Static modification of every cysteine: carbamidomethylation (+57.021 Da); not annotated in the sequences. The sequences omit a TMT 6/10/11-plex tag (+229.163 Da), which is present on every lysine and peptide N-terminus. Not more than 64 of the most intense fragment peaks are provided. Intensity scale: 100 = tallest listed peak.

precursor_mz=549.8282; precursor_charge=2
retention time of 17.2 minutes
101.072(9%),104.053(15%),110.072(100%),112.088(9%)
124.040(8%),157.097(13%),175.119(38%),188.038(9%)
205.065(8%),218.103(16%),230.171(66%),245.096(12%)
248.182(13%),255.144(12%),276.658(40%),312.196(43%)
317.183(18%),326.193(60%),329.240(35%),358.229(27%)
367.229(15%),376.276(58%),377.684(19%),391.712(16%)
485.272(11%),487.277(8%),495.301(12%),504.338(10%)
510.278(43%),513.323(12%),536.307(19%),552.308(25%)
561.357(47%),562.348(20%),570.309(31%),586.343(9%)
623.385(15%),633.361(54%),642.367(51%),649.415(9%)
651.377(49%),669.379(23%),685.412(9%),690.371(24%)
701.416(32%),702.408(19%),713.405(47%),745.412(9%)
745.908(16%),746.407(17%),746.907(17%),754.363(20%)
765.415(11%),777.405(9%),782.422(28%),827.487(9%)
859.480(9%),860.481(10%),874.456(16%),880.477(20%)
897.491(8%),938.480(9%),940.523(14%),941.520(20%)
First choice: QEVIQPR - probable, 90%
Chemical formula: C45[13C]4H84N13[15N]O14
Precursor error: +2.0 ppm
Share of listed intensity explained: 14%
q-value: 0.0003
Protein's organism: Rattus norvegicus
Annotated peaks: 175.119 y1 | 513.323 y4 | 358.229 b1 | 487.277 b2 | 586.343 b3 | 827.487 b5 | 255.144 y2-17 | 101.072 immonium Q | 112.088 immonium R-17 | 230.171 intact tag
Probably mixed in: QPDVPNHPCK/3 at m/z 550.63, with 376.276 y1 | 536.307 y2 | 570.309 b3 | 633.361 y3 | 669.379 b4 | 880.477 b6

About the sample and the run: The sample derives from Rattus norvegicus. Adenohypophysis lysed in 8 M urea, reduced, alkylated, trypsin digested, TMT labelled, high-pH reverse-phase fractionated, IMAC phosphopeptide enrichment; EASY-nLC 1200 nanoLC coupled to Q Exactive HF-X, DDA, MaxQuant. Experimental condition: material: adenohypophysis; multiplexed conditions: negative control and GnRH (gonadorelin) treated. The protease used was trypsin. MS/MS fragmentation: HCD.